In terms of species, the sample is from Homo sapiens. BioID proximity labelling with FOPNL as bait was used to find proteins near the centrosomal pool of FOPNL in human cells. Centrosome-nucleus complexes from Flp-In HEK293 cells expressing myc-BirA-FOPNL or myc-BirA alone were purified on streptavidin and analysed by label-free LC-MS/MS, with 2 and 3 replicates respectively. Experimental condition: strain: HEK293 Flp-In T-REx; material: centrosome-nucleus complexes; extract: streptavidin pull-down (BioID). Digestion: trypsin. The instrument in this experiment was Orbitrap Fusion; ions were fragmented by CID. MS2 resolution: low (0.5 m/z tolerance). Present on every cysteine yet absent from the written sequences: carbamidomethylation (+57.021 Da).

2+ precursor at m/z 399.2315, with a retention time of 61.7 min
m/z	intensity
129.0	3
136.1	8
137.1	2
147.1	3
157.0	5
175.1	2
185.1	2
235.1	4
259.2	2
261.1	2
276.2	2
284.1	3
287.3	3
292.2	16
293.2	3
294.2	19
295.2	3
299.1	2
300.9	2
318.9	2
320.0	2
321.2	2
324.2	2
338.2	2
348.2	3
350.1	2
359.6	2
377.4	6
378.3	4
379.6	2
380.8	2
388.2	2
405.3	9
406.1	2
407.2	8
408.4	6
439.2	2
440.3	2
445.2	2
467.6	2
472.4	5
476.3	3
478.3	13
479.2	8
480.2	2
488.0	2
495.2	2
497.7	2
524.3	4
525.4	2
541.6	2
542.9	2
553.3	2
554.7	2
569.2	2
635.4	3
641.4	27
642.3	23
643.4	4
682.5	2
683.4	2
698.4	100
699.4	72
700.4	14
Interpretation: VGYAIFK - confident
Modifications: none; Chemical formula: C40H60N8O9; Calculated mass: 796.4483 Da; Share of listed intensity explained: 43%; Bond coverage: 6 of 6; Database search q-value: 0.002; Protein match: Nucleolar protein 58 (NOP58, Q9Y2X3); Location: 9-15; Protein's organism: Homo sapiens; Peptide ends: one end was not made by the enzyme
Peak labels:
698.4  y6
641.4  y5
294.2  y2
292.2  a3
478.3  y4
407.2  y3
136.1  Imm-Y
147.1  y1
476.3  a5